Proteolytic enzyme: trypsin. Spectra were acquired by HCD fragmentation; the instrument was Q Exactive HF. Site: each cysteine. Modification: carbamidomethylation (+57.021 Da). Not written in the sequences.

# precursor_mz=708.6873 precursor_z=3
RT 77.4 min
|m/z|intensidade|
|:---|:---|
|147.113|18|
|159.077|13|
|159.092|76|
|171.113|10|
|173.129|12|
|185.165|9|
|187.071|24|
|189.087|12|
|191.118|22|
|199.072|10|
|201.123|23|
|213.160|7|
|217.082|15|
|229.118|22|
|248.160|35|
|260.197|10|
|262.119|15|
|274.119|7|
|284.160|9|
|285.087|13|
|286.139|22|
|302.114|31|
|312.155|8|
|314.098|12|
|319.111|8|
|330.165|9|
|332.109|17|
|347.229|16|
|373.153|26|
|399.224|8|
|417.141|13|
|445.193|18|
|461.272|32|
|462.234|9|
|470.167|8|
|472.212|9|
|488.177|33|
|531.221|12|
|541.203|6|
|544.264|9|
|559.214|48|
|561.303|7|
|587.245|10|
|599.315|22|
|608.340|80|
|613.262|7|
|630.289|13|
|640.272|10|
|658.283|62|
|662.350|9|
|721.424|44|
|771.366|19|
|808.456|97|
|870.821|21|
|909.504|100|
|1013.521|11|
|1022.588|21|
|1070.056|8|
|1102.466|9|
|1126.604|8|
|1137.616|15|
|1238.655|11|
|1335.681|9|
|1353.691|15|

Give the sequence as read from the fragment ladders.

The precursor is at m/z 708.6873, its charge is 3+, and its neutral mass is 2123.040 Da.

For the y series, read from the C-terminus and start from water plus a proton (19.018):
y1 147.113: +128.095 = K
y2 248.160: +101.047 = T
y3 347.229: +99.069 = V
y4 461.272: +114.043 = N
y5 608.340: +147.068 = F
y6 721.424: +113.084 = L/I
y7 808.456: +87.032 = S
y8 909.504: +101.048 = T
y9 1022.588: +113.084 = L/I
y10 1137.616: +115.028 = possibly D
y11 1238.655: +101.039 = T
y12 1353.691: +115.036 = D
Taking the last y ion from MH+ leaves 770.36 = an unassigned stretch

b series, reading in from the N-terminus, initial value a proton (1.007):
b(n) 187.071: +186.064 = a gap that fits W, or A + D, or E + G (order open)
b(n) 373.153: +186.082 = W
b(n) 488.177: +115.024 = D
b(n) 559.214: +71.037 = A
b(n) 658.283: +99.069 = V
b(n) 771.366: +113.083 = L/I
b(n) 1102.466: +331.100 = an unassigned stretch

The steps fix [186.064]WDAVLDT[115.028]LTSLFNVTK, where a mass stands for residues that they leave open. L is written for L/I.

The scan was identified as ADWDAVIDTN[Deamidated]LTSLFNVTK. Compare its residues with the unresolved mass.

AD weighs 186.064, for the gap of 186.064.
N[Deamidated] weighs 115.027, for the gap of 115.028.
Its calculated mass is 2123.042 Da, and the precursor gives 2123.040.

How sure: confident
Identified fragments: 147.113 = y(1), 248.160 = y(2), 347.229 = y(3), 461.272 = y(4), 608.340 = y(5), 721.424 = y(6), 808.456 = y(7), 909.504 = y(8), 1022.588 = y(9), 1137.616 = y(10), 1238.655 = y(11), 1353.691 = y(12), 187.071 = b(2), 373.153 = b(3), 488.177 = b(4), 559.214 = b(5), 658.283 = b(6), 771.366 = b(7), 1102.466 = b(10), 1335.681 = y(12)-H2O, 470.167 = b(4)-H2O, 541.203 = b(5)-H2O, 640.272 = b(6)-H2O, 159.077 = a(2), 531.221 = a(5), 630.289 = a(6), 171.113 = internal AV, 173.129 = internal SL-CO, 185.165 = internal VI-CO, 189.087 = internal TS, 199.072 = internal DT-H2O, 201.123 = internal SL, 213.160 = internal VI, 217.082 = internal DT, 229.118 = internal ID, 262.119 = internal FN, 274.119 = internal DW-CO, 286.139 = internal DAV, 302.114 = internal DW, 312.155 = internal IDT-H2O, 314.098 = internal DTN[Deamidated]-H2O, 330.165 = internal IDT, 332.109 = internal DTN[Deamidated], 399.224 = internal DAVI, 417.141 = internal DWD, 445.193 = internal IDTN[Deamidated], 462.234 = internal SLFN, 159.092 = Imm-W